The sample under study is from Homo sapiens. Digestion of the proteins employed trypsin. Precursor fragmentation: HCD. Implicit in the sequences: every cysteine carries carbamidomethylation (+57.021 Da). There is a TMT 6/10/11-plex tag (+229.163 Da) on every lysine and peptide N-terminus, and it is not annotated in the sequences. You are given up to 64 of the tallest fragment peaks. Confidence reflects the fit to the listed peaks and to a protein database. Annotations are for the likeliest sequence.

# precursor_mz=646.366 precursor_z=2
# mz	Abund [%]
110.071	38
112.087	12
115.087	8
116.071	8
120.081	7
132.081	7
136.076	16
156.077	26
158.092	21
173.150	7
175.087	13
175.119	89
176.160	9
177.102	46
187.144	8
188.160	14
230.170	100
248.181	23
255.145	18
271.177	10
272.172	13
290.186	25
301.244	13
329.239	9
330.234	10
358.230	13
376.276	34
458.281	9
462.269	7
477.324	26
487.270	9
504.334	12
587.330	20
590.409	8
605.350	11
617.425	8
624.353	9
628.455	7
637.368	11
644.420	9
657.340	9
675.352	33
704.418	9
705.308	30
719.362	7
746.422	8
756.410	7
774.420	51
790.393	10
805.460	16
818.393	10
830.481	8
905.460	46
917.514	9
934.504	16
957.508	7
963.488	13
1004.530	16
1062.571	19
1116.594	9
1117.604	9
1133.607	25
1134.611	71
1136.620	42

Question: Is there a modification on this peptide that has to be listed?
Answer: No, there is none to report.

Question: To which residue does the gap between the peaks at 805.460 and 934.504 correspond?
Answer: Observed difference: 129.044. Matching residue: glutamate (E). Residue mass: 129.043.

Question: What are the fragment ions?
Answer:
- y1, 175.119
- y7, 805.460
- y8, 934.504
- b1, 358.230
- b2, 487.270
- b4, 675.352
- b5, 774.420
- b6, 905.460
- b7, 1004.530
- b8, 1117.604
- y1-NH3, 158.092
- y2-NH3, 271.177
- b4-H2O, 657.340
- b5-H2O, 756.410
- a1, 330.234
- a5, 746.422
- Imm-R-NH3, 112.087
- cleaved tag, 230.170

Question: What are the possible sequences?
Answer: QESTVMVLR
Conf.: 0.99
Other contenders: n/a

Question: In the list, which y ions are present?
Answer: y1, y7 and y8.

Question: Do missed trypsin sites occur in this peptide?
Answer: No missed cleavages.